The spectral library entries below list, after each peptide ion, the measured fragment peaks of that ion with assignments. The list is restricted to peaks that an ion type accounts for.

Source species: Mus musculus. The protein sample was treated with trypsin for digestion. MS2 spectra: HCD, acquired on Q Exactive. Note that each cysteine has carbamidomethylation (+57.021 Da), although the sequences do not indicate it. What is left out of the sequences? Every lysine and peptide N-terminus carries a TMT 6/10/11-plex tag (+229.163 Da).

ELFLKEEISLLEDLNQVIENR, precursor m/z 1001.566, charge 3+
175.119 245 y1
201.123 72 int IS
230.170 941 intact tag
243.134 84 int EI
272.135 244 y2-NH3
289.162 483 y2
331.218 317 a1
358.160 74 int LED
359.213 572 b1
418.204 174 y3
444.302 44 a2
472.297 348 b2
531.290 166 y4
545.358 264 b5²⁺
591.371 115 a3
609.878 305 b6²⁺
610.379 350 b6²⁺ iso1
619.364 352 b3
630.357 115 y5
674.400 999 b7²⁺
730.942 390 b8²⁺
758.418 83 y6
765.454 349 b9-H2O²⁺
774.458 608 b9²⁺
821.994 140 b10-H2O²⁺
822.497 217 b10-H2O²⁺ iso1
831.000 185 b10²⁺
872.461 185 y7
887.543 106 b11²⁺
952.061 136 b12²⁺
985.543 537 y8
1009.575 309 b13²⁺
1100.573 198 y9
1192.669 71 y18²⁺
1229.606 172 y10
1342.689 143 y11
1542.808 110 y13
1655.888 68 y14
Conf.: 0.99

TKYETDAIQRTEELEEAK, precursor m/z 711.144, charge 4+
102.056 77 E immonium
230.170 999 intact tag
331.218 93 b1
344.742 131 b2²⁺
376.276 448 y1
426.274 124 b3²⁺
447.314 585 y2
490.795 305 b4²⁺
541.319 71 b5²⁺
558.345 63 y3-H2O
576.356 414 y3
598.833 893 b6²⁺
632.349 105 b12³⁺
634.351 413 b7²⁺
675.361 144 b13³⁺
687.387 63 y4-H2O
690.893 203 b8²⁺
705.399 279 y4
706.640 139 parent-H2O⁴⁺
706.890 174 parent-NH3⁴⁺
707.141 185 parent-NH3⁴⁺ iso1
754.924 101 b9²⁺
756.071 91 b15³⁺
799.087 89 b16³⁺
818.483 228 y5
823.452 539 y12²⁺
929.514 59 y6-H2O
931.490 121 y14²⁺
947.525 137 y6
1012.541 88 b13²⁺
1133.607 79 b15²⁺
1177.620 90 y8
1196.661 88 b6
1198.124 63 b16²⁺
Conf.: 0.99

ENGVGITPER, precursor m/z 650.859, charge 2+
112.087 95 R-NH3 immonium
158.093 125 y1-NH3
175.119 898 y1
199.108 182 int TP
227.103 270 int PE
230.171 999 intact tag
287.135 56 y2-NH3
331.218 269 a1
359.213 336 b1
384.188 409 y3-NH3
401.215 184 y3
445.262 56 a2
473.256 159 b2
485.232 54 y4-NH3
502.262 50 y4
530.278 280 b3
601.352 227 a4
629.346 441 b4
641.854 53 parent-H2O²⁺
642.346 156 parent-NH3²⁺
672.368 124 y6
686.368 683 b5
771.456 165 a6
799.451 294 b6
828.460 108 y8
872.505 50 a7
882.490 89 b7-H2O
900.499 187 b7
942.502 181 y9
Conf.: 0.99